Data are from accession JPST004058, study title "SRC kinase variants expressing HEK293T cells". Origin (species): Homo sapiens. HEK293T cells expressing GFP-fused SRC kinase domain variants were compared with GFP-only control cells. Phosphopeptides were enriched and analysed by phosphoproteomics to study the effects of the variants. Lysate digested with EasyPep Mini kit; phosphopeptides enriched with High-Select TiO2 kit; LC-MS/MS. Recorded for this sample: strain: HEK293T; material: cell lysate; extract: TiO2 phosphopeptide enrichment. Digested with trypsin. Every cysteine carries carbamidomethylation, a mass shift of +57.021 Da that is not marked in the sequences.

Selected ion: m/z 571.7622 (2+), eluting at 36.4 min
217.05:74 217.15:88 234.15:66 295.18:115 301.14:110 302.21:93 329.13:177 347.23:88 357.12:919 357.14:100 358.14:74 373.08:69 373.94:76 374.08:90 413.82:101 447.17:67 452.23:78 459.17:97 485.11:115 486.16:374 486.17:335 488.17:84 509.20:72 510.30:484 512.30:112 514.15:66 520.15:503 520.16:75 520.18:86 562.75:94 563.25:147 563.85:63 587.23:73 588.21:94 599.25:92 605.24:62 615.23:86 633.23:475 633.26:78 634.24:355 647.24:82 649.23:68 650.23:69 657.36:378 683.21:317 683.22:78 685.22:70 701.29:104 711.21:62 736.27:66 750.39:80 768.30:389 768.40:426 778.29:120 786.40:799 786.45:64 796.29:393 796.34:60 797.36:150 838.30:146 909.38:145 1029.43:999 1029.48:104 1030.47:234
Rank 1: LY[Phospho]EFYLSK
ID confidence: 0.99
Mods: phosphorylation on Y2; Error: +0.1 ppm; Protein: Zinc finger MYM-type protein 4 (ZMYM4, Q5VZL5); Protein positions: 1472-1479; Protein's organism: Homo sapiens; Precursor neutral mass: 1141.510 Da; Order taken from the database: S7-K8
Peak annotations: 234.15: y2; 347.23: y3; 510.30: y4; 657.36: y5; 786.40: y6; 1029.43: y7; 357.12: b2; 486.16: b3; 633.23: b4; 796.29: b5; 909.38: b6; 768.40: y6-H2O; 615.23: b4-H2O; 778.29: b5-H2O; 329.13: a2; 768.30: a5; 562.75: parent-H2O++; 563.25: parent-NH3++; 373.08: int(Y[Phospho]E); 520.15: int(Y[Phospho]EF)